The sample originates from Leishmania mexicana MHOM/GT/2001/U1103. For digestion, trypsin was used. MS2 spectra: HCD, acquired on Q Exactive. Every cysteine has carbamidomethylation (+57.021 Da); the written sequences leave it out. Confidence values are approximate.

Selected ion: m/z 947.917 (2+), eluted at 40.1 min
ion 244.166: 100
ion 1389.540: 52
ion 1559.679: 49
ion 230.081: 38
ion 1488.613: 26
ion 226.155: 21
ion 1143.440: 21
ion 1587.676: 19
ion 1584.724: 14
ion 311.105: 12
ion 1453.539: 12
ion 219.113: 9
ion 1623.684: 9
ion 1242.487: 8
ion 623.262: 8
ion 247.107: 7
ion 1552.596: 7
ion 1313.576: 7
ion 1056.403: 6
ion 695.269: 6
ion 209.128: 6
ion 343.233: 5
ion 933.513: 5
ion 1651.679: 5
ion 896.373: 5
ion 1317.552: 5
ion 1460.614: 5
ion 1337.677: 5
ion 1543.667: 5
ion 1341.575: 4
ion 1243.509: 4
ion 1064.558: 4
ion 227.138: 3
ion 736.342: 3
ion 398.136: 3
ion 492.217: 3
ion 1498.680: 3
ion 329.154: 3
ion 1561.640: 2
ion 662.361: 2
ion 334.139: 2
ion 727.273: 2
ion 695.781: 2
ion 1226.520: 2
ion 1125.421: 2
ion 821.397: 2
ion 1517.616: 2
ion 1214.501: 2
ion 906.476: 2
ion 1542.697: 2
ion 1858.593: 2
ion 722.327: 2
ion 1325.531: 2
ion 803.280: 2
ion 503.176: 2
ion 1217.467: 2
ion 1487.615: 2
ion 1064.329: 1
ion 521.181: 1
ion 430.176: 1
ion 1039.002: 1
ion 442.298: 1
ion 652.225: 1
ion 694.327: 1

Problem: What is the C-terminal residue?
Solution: Residue: lysine (K).

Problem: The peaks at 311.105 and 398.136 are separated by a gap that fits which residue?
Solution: The interval measures 87.031 and matches serine (S), residue mass 87.032.

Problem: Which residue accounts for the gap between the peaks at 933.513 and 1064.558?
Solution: With a residue mass of 131.040, methionine (M) matches the gap of 131.045.

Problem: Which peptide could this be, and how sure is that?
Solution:
* YM[+15.9949]SCCLMYRGDVVPK	99%

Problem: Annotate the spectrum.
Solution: y2 at 244.166 | y3 at 343.233 | y4 at 442.298 | y8 at 933.513 | y9 at 1064.558 | y11 at 1337.677 | y13 at 1584.724 | b2 at 311.105 | b3 at 398.136 | b11 at 1453.539 | b11++ at 727.273 | b12 at 1552.596 | b13 at 1651.679 | y2-H2O at 226.155 | y2-NH3 at 227.138 | b2-CH4SO at 247.107 | b3-CH4SO at 334.139 | b11-CH4SO at 1389.540 | b12-CH4SO at 1488.613 | b13-CH4SO at 1587.676 | a13 at 1623.684 | RGD internal at 329.154 | YRGD internal at 492.217 | SCCL internal at 521.181